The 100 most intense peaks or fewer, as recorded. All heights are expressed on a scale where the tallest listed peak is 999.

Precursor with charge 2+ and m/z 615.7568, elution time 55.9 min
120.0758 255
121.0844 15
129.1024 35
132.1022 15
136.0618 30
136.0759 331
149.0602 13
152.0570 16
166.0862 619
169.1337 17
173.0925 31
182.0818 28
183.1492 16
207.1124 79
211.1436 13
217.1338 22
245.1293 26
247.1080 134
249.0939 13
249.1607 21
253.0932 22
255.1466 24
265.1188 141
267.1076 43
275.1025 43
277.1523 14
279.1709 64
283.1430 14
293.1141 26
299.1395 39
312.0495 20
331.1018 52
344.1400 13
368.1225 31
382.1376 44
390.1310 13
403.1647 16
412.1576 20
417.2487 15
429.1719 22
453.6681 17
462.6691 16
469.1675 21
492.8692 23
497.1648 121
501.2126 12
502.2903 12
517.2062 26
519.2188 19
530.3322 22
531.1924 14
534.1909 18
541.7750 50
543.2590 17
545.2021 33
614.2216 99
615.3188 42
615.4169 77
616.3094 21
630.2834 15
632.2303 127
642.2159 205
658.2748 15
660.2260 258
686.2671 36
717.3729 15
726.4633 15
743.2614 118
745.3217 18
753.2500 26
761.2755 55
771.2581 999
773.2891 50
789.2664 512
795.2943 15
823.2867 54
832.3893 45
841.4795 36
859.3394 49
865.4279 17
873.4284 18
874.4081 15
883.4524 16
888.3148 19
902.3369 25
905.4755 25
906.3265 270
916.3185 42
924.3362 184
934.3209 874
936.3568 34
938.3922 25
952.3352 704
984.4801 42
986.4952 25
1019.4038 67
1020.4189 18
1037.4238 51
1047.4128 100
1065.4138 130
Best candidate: EYDDHEYIF (95%)
Formula: C57H71N11O20
Calculated monoisotopic mass: 1229.4877 Da
Precursor error: +9.2 ppm
Bonds covered: 5 of 8
Protein match: Ribonuclease 3 (DROSHA, Q9NRR4)
Location: 593-601
Organism: Homo sapiens
Observed mass: 1229.499 Da
Annotation:
mz,ion
136.0759,Imm-Y
166.0862,y1
249.1607,int YI-CO
253.0932,int DH
265.1188,a2
267.1076,int HE
275.1025,b2-H2O
277.1523,int YI
279.1709,y2
293.1141,b2
368.1225,int DDH
382.1376,int DHE
390.1310,b3-H2O
497.1648,int DDHE
543.2590,int HEYI
545.2021,int DHEY
632.2303,a5
642.2159,b5-H2O
660.2260,b5
761.2755,a6
771.2581,b6-H2O
789.2664,b6
924.3362,a7
934.3209,b7-H2O
938.3922,y7
952.3352,b7
1037.4238,a8
1047.4128,b8-H2O
1065.4138,b8

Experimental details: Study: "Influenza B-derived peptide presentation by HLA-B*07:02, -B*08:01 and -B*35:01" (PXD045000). Taxon: Homo sapiens. Experimental condition: strain: C1R.B*35:01; material: B-lymphoblastoid cells; genotype: transfected with HLA-B*35:01; treatment: uninfected; extract: HLA class I peptides immunopurified with W6/32 antibody; fraction: pool 3. No protease digestion was performed before the peptides were measured. Instrument for these spectra: Q Exactive.